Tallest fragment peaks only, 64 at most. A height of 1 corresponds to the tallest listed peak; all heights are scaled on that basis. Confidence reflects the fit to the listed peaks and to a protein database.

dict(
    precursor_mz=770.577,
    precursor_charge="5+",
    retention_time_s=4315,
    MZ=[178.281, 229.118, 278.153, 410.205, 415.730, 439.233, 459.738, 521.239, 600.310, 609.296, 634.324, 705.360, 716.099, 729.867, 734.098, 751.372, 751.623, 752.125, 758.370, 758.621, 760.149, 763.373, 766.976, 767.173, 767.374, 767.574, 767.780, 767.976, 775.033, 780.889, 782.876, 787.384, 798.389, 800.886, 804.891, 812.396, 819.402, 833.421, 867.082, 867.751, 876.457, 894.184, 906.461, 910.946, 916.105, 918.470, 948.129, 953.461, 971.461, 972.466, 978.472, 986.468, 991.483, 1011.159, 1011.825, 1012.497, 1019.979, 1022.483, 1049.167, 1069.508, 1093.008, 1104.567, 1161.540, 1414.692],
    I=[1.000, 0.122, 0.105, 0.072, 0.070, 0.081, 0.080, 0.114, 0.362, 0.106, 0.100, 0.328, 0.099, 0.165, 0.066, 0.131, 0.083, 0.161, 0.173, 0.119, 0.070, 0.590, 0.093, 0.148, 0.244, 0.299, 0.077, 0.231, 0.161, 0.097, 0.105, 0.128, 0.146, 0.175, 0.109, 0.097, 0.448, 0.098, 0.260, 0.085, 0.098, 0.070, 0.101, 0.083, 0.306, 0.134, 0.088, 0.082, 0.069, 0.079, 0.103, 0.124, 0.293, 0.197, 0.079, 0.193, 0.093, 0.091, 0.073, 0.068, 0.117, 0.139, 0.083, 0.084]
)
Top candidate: RLNTDYIDLFYIHFPDEHTPKDEAVNALNEMK (0.99)
Elemental formula: C173H258N44O54S | Theoretical neutral mass: 3847.8516 Da | Species: Bacillus subtilis | Precursor neutral mass: 3847.849 Da
Ion assignments: 763.373 is b6, 819.402 is y7, 600.310 is b5, 705.360 is y6, 767.574 is parent-NH3^5 iso2, 991.483 is b8, 767.374 is parent-NH3^5 iso1, 1012.497 is b16^2, 729.867 is y13^2, 767.173 is parent-NH3^5, 1104.567 is b9, 918.470 is y8, 229.118 is ID internal, 1093.008 is y19^2, 521.239 is y4, 609.296 is y16^3, 278.153 is y2, 906.461 is b14^2, 634.324 is y5, 876.457 is b7, 812.396 is y21^3, 766.976 is parent-H2O^5, 1414.692 is b11, 1161.540 is y20^2, 953.461 is y24^3, 459.738 is y8^2, 767.780 is parent-NH3^5 iso3, 410.205 is y7^2

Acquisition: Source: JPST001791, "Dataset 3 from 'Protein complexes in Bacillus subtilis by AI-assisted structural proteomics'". Sampled organism(s): Bacillus subtilis subsp. subtilis str. 168. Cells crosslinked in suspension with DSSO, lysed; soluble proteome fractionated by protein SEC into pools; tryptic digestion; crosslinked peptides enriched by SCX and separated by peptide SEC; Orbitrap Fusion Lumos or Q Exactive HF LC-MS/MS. Conditions of this sample: strain: 168; material: cells, soluble proteome; treatment: in-cell crosslinking with DSSO; extract: crosslinked peptides enriched by cation exchange and size exclusion chromatography. Digest: trypsin. For these measurements the instrument was Orbitrap Fusion Lumos.